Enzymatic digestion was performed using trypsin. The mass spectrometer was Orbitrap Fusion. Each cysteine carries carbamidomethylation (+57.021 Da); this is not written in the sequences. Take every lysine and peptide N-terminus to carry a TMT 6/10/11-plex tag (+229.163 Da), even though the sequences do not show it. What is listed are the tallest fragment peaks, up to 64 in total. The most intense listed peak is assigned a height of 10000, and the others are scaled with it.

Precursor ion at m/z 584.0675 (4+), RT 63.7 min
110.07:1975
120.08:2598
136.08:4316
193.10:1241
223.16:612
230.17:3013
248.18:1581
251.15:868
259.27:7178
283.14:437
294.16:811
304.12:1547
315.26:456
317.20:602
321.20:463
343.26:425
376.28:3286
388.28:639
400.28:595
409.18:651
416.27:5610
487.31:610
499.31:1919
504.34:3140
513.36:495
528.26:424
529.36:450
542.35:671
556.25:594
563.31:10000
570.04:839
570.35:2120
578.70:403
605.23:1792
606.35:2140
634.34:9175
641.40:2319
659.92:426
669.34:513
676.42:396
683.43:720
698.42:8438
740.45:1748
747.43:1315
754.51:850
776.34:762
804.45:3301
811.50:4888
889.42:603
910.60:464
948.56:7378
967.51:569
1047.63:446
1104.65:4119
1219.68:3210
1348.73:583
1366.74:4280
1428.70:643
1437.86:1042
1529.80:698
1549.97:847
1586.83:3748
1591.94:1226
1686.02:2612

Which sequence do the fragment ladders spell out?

For precursor m/z 584.0675 and charge 4+: neutral mass 2332.241 Da.

With water plus a proton (19.018) as the starting point, the y ladder from the C-terminus reads:
y1 376.28: +357.26 = K(+229.16)
y2 504.34: +128.06 = Q
y3 641.40: +137.06 = H
y4 698.42: +57.02 = G
y5 811.50: +113.08 = L/I
y6 948.56: +137.06 = H
y7 1047.63: +99.07 = V
y8 1104.65: +57.02 = G
y9 1219.68: +115.03 = D
y10 1366.74: +147.06 = F
y11 1529.80: +163.06 = Y
y12 1586.83: +57.03 = G
Intact peptide (MH+) less the final y ion: 746.42 = a gap that this step does not resolve

b ions in order from the N-terminus, measured from a proton (1.007):
b1 317.20: +316.19 = S with the terminal +229.16
b2 416.27: +99.07 = V
b3 563.31: +147.04 = M(+15.99)
b4 634.34: +71.03 = A
b5 747.43: +113.09 = L/I
b6 804.45: +57.02 = G
b7 967.51: +163.06 = Y

The matching sequence is SVM[Oxidation]ALGYFDGVHLGHQK, which has a calculated mass of 2332.240 Da. The mass differences alone cannot distinguish L from I.

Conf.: very strong
Identified fragments: immonium H (110.07); immonium F (120.08); immonium Y (136.08); internal-HL-CO (223.16); whole tag (230.17); internal-HL (251.15); internal-GVH (294.16); b1 (317.20); y3^2 (321.20); y1 (376.28); a2 (388.28); internal-DGVH (409.18); b2 (416.27); y2-NH3 (487.31); b3-CH4SO (499.31); y2 (504.34); b3 (563.31); b4-CH4SO (570.35); a4 (606.35); b4 (634.34); y3 (641.40); b5-CH4SO (683.43); y4 (698.42); b6-CH4SO (740.45); b5 (747.43); b6 (804.45); y5 (811.50); y6 (948.56); b7 (967.51); y7 (1047.63); y8 (1104.65); y9 (1219.68); y10-H2O (1348.73); y10 (1366.74); y11 (1529.80); y12 (1586.83)